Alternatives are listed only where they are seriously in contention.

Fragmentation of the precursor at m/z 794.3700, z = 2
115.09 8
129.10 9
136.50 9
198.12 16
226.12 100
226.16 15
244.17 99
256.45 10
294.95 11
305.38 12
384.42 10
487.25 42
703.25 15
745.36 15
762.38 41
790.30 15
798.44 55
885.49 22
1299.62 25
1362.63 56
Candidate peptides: {"PQSM(+15.99)ENSPTINEPK": "90%"}
PTMs: oxidation on M4; Formula: C65H106N18O26S; Calculated monoisotopic mass: 1586.7246 Da; Precursor error: +0.5 ppm; Matched intensity: 76%; Bond coverage: 4 of 13; Taxon: Homo sapiens; Measured neutral mass: 1586.725 Da; Residues whose order the peaks leave open: P1-Q2, S3-S7, P8-I10, N11-E12, P13-K14
What each peak is: y1-H2O at 129.10; a2 at 198.12; b2 at 226.12; y2-H2O at 226.16; y2 at 244.17; y4 at 487.25; precursor-CH4SO²⁺ at 762.38; b7 at 790.30; y7 at 798.44; y12 at 1362.63

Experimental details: In terms of species, the sample is from Homo sapiens. Cleavage enzyme: trypsin. Fragmented by HCD.